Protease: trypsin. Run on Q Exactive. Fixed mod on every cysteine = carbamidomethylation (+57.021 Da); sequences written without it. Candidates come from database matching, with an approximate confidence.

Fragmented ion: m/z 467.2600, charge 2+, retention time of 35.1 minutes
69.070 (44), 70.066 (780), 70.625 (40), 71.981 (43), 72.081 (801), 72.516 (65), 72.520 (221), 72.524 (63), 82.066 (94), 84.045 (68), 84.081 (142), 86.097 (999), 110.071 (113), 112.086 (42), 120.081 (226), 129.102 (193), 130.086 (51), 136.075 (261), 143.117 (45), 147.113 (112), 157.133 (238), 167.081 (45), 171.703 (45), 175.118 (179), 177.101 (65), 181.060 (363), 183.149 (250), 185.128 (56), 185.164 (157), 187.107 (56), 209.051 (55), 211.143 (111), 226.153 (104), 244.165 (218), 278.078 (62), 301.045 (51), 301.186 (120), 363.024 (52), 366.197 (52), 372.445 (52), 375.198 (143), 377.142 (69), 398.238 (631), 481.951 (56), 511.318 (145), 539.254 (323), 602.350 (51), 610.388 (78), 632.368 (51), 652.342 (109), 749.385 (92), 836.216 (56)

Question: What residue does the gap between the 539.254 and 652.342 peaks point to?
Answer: For a gap of 113.088, the match is leucine or isoleucine (L/I), with residue mass 113.084.

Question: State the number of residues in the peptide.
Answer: A total of 8 residues.

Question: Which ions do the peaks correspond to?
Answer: 175.118 (y(1)); 539.254 (y(4)); 652.342 (y(5)); 749.385 (y(6)); 375.198 (y(6)^2); 185.128 (b(2)); 366.197 (y(6)-18^2); 157.133 (a(2)); 70.066 (P immonium); 86.097 (L/I immonium); 112.086 (R-17 immonium); 136.075 (Y immonium)

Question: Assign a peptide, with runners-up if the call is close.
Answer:
* ALPLSYNR [very strong]

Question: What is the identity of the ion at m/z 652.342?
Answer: Ion y(5) is the peak at m/z 652.342: the last 5 residues (LSYNR), charge 1+.